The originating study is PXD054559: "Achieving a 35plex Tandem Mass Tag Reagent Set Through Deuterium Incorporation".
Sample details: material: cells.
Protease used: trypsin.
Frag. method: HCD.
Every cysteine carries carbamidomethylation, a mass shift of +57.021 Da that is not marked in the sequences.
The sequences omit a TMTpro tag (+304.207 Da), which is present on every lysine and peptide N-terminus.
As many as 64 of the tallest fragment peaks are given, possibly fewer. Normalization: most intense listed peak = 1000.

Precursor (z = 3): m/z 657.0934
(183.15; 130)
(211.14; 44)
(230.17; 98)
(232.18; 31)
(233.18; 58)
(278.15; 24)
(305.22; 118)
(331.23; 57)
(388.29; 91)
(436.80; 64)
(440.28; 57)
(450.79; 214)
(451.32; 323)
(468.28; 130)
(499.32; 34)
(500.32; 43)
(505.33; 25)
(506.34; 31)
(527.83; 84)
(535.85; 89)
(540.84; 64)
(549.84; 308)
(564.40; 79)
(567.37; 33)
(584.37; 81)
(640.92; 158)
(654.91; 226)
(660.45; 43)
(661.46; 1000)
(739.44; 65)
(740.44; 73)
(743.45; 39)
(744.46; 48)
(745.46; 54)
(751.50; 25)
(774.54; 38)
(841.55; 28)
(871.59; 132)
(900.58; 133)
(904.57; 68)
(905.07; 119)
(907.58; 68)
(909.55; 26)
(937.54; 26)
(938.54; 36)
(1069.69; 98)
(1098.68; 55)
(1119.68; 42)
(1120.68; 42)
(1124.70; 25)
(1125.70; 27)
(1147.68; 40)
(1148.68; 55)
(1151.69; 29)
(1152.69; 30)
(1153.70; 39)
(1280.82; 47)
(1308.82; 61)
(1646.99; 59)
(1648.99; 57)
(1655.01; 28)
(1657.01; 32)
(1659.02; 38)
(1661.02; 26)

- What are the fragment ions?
  y1 (451.32) | y2 (564.40) | y3 (661.46) | y3^2+ (331.23) | y4 (774.54) | y5 (871.59) | y7 (1069.69) | y8^2+ (751.50) | b1 (468.28) | b2 (900.58) | b2^2+ (450.79) | b3^2+ (499.32) | b4 (1098.68) | b4^2+ (549.84) | b6 (1308.82) | b6^2+ (654.91) | b4-18^2+ (540.84) | a1 (440.28) | a6 (1280.82) | internal PI-28 (183.15) | internal PI (211.14) | cleaved tag (305.22)

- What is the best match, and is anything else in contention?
  YKPTPIPIK
Match confidence: 99%
Next best: none

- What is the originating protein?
  Desmoglein-2 (DSG2, Q14126), residues 368 to 376.